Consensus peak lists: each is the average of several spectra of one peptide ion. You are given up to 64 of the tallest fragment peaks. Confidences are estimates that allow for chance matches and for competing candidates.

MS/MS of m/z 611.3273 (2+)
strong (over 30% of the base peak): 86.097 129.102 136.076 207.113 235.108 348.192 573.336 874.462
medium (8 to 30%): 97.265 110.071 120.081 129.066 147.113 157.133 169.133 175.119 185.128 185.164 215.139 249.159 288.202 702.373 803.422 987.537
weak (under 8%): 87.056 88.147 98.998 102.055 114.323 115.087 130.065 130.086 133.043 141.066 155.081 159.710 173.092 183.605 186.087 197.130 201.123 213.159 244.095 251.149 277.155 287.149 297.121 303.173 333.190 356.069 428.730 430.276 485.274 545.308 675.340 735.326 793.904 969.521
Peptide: AYLATQ(+0.98)GVEIR
Posterior probability: 99%
Mods: deamidation on Q6 | Monoisotopic mass: 1220.6401 Da | Backbone bonds with an ion: 7 of 10 | Source protein: Imidazole glycerol phosphate synthase subunit HisF (hisF, P60664) | Protein's organism: Escherichia coli | Order not shown by the fragments: A1-Y2, G7-E9
Fragment ions: immonium L/I = 86.097; immonium E = 102.055; immonium Y = 136.076; AT-H2O internal = 155.081; LA-CO internal = 157.133; AT internal = 173.092; y1 = 175.119; LA internal = 185.128; a2 = 207.113; b2 = 235.108; YL-CO internal = 249.159; YL internal = 277.155; y2 = 288.202; b3 = 348.192; y8-H2O^2 = 428.730; y9-H2O^2 = 485.274; y5 = 573.336; y6 = 702.373; y7 = 803.422; y8 = 874.462; y9 = 987.537

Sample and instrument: The origin of the sample is Escherichia coli. The data were collected using HCD fragmentation.